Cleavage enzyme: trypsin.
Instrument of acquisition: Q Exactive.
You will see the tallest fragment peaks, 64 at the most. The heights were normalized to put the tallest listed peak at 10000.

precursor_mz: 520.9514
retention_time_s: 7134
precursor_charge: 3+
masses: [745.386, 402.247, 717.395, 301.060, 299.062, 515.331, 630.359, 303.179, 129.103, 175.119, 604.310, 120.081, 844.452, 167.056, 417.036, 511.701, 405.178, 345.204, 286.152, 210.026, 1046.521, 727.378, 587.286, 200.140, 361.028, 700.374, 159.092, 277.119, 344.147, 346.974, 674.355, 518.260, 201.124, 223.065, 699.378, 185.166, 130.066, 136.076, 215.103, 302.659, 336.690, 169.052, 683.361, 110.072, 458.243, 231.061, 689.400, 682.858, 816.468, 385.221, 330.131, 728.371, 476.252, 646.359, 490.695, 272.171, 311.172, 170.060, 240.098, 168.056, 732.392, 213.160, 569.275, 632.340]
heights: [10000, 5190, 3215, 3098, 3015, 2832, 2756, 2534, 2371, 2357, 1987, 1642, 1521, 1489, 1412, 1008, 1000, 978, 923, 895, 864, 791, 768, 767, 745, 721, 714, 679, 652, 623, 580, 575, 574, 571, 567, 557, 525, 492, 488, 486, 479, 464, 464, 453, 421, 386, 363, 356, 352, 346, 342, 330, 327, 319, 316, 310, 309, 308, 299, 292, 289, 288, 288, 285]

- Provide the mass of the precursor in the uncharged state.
  1559.832 Da, found by subtracting 1.00728 from the m/z and multiplying the difference by 3.

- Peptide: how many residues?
  It contains 13 residues.

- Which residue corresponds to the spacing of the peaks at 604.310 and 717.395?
  They sit 113.085 apart, and that matches leucine or isoleucine (L/I) (residue mass 113.084).

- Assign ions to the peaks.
  Imm-F	120.081
y(1)+	175.119
LV-CO internal	185.166
b(2)+	200.140
LV internal	213.160
VD internal	215.103
DD internal	231.061
FE internal	277.119
y(2)-NH3+	286.152
b(5)++	302.659
y(2)+	303.179
VDD internal	330.131
DDL internal	344.147
y(3)-NH3+	385.221
y(3)+	402.247
FEQ internal	405.178
b(4)-H2O+	458.243
b(4)+	476.252
y(4)+	515.331
FEQL internal	518.260
b(5)-NH3+	587.286
b(5)+	604.310
y(5)+	630.359
a(6)+	689.400
b(6)-H2O+	699.378
b(6)-NH3+	700.374
b(6)+	717.395
y(6)-H2O+	727.378
y(6)+	745.386
b(7)+	816.468
y(7)+	844.452
b(9)+	1046.521

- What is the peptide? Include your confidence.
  {"AKFEQLVDDLVQR": "98%"}

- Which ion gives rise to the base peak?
  The peak at m/z 745.386 is the ion y(6)+, which here means the last 6 residues (DDLVQR), charge 1+.